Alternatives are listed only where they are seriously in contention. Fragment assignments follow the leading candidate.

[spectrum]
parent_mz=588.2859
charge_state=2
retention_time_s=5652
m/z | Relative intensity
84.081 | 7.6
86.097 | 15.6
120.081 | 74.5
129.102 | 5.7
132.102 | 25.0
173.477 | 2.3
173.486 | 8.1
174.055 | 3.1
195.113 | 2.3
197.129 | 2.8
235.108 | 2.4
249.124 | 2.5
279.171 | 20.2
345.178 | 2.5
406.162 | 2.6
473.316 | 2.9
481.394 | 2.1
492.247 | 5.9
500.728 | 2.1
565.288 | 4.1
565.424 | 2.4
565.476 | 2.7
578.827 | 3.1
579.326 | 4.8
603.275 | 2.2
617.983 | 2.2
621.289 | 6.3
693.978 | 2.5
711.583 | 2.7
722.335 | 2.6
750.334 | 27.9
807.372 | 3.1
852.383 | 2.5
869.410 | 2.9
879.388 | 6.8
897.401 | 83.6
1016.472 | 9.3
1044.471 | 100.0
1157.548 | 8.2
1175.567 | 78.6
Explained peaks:
y1 +L 132.10
y2 +F 279.17
b3 +KTD 345.18
b4 +F 492.25
b5 +E 621.29
b6 +E 750.33
b7 +F 897.40
b8 +F 1044.47
b5-H2O 603.28
b7-H2O 879.39
a6 722.34
a7 869.41
a8 1016.47
parent 1175.57
internal-FEE 406.16
immonium K-NH3 84.08
immonium L/I 86.10
immonium F 120.08
Rank 1: KTDFEEFFL (99%)
Share of listed intensity explained: 86%; Bonds covered: 6 of 8; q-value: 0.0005; Protein: Ubiquinol-cytochrome c reductase complex assembly factor 1 (UQCC1, Q9NVA1); Species: Homo sapiens; Observed mass: 1174.557 Da; Residues the ladder does not order: K1-D3

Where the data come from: The biological material was derived from Homo sapiens. Sample details: run type: fraction series; strain: SK-N-MC expressing HLA-A*02:01; material: cells; health: Ewing sarcoma; treatment: untreated; extract: HLA class I peptides (bb7.2 immunoprecipitation); fraction: 2. Proteolytic digestion was not part of the sample preparation. Run on Orbitrap Fusion.